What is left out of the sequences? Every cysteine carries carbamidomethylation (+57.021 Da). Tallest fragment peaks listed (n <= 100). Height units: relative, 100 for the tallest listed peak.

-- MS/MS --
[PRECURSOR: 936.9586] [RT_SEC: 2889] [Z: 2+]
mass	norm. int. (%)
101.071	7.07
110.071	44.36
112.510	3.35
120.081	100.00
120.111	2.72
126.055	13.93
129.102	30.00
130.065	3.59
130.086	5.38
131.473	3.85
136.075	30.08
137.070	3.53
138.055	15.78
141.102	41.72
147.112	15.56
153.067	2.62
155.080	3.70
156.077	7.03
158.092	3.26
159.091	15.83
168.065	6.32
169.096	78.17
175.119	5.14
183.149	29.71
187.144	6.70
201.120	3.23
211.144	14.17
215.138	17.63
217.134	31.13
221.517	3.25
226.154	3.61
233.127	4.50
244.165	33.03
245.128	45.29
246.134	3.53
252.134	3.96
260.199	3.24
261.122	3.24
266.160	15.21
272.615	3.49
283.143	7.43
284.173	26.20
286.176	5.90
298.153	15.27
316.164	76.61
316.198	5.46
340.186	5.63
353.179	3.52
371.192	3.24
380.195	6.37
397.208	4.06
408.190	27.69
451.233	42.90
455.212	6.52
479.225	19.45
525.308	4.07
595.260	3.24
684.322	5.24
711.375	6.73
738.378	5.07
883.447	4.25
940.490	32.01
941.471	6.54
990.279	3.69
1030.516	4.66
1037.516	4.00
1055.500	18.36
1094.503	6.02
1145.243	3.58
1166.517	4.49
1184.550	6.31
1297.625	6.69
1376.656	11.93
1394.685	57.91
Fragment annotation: y1 +K at 147.112 | y2 +H at 284.173 | y4 +QL at 525.308 | y6 +GE at 711.375 | y8 +TA at 883.447 | y9 +G at 940.490 | y10 +D at 1055.500 | y11 +E at 1184.550 | y12 +L at 1297.625 | y13 +P at 1394.685 | b2 +AP at 169.096 | b3 +F at 316.164 | b4 +Y at 479.225 | y1-H2O at 129.102 | y1-NH3 at 130.086 | y2-H2O at 266.160 | y10-H2O at 1037.516 | y13-H2O at 1376.656 | b3-H2O at 298.153 | a2 at 141.102 | a4 at 451.233 | internal PL-CO at 183.149 | internal PL at 211.144 | internal PF-CO at 217.134 | internal YP-CO at 233.127 | internal PF at 245.128 | internal YP at 261.122 | internal PLE at 340.186 | internal EQL-H2O at 353.179 | internal EQL at 371.192 | internal PFY at 408.190 | internal PLED at 455.212 | immonium Q at 101.071 | immonium H at 110.071 | immonium F at 120.081 | immonium Y at 136.075
Ranking:
* APFYPLEDGTAGEQLHK, 0.99
Mods: none | Calculated monoisotopic mass: 1871.9054 Da | Precursor error: -1.5 ppm | Intensity explained: 78% | Bonds covered: 12 of 16 | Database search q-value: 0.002 | Termini: one end was not made by the enzyme

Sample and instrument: Protease for the digest: trypsin. Instrument used: Q Exactive. Fragmentation used: HCD.